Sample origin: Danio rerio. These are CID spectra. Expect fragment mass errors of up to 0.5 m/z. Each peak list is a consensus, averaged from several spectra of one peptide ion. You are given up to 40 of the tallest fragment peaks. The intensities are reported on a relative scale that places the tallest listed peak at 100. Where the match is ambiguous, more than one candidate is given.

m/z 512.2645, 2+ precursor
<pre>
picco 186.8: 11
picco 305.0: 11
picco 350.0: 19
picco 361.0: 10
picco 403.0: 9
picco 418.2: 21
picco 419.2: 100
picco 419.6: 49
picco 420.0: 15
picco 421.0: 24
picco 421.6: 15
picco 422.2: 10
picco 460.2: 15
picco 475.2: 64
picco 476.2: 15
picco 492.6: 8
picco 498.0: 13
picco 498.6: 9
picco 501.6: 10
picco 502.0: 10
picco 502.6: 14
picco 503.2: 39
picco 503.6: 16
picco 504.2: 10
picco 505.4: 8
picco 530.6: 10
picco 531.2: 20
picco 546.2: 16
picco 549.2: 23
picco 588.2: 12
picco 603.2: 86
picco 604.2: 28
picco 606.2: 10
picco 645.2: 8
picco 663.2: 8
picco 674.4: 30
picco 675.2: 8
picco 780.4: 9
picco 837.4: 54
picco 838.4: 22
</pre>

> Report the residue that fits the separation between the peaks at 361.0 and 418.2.
Observed difference: 57.2. Matching residue: glycine (G). Residue mass: 57.0.

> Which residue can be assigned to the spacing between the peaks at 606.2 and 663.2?
The interval measures 57.0 and matches glycine (G), residue mass 57.0.

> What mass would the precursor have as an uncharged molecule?
Evaluating 2 × (m/z − 1.00728) gives 1022.514 Da.

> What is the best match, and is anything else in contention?
SVYAGAGGSVR (confidence 99%)

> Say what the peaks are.
b2 186.8; b3 350.0; y3 361.0; b4-H2O 403.0; y4 418.2; y9(2+) 419.2; b4 421.0; b5-H2O 460.2; y5 475.2; y5+i 476.2; precursor-H2O(2+) 503.2; b6-H2O 531.2; y6 546.2; b6 549.2; b7-H2O 588.2; y7 603.2; y7+i 604.2; b7 606.2; b8-H2O 645.2; b8 663.2; y8 674.4; y9 837.4; y9+i 838.4

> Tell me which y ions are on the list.
y3, y4, y5, y6, y7, y8 and y9.

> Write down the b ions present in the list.
b2, b3, b4, b6, b7 and b8.